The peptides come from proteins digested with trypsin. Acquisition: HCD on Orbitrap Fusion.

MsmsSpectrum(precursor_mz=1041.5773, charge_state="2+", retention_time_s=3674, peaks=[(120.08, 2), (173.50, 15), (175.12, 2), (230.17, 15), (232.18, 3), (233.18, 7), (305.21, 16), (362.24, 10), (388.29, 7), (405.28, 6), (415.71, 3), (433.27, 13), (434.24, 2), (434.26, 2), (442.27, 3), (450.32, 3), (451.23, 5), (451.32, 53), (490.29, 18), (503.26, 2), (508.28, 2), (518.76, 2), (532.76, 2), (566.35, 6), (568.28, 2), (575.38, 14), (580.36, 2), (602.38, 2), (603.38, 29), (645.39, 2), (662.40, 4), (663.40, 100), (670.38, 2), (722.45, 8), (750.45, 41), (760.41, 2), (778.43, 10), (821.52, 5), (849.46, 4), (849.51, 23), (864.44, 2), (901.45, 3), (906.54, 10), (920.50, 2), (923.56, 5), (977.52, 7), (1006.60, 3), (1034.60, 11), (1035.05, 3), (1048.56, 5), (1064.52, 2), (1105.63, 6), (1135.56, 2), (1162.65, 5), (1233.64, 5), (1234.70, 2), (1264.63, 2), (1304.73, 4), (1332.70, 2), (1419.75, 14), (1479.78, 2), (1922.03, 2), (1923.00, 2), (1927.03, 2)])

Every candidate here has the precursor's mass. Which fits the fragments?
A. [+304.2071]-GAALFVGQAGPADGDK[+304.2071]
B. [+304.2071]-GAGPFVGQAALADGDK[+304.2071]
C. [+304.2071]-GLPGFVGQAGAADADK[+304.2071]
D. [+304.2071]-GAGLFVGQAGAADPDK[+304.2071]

Final answer: D, [+304.2071]-GAGLFVGQAGAADPDK[+304.2071]. b and y ion matches: 4 for A, 5 for B, 3 for C and 23 for D.

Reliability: very strong
Marked peaks:
120.08	imm(F)
305.21	cleaved tag
362.24	b(1)
405.28	a(2)
433.27	b(2)
451.32	y(1)
490.29	b(3)
566.35	y(2)
575.38	a(4)
603.38	b(4)
645.39	y(3)-H2O
663.40	y(3)
722.45	a(5)
750.45	b(5)
760.41	y(4)-H2O
778.43	y(4)
821.52	a(6)
849.46	y(5)
849.51	b(6)
906.54	b(7)
920.50	y(6)
977.52	y(7)
1006.60	a(8)
1034.60	b(8)
1048.56	y(8)
1105.63	b(9)
1162.65	b(10)
1233.64	y(10)
1304.73	b(12)
1332.70	y(11)
1419.75	b(13)
1479.78	y(12)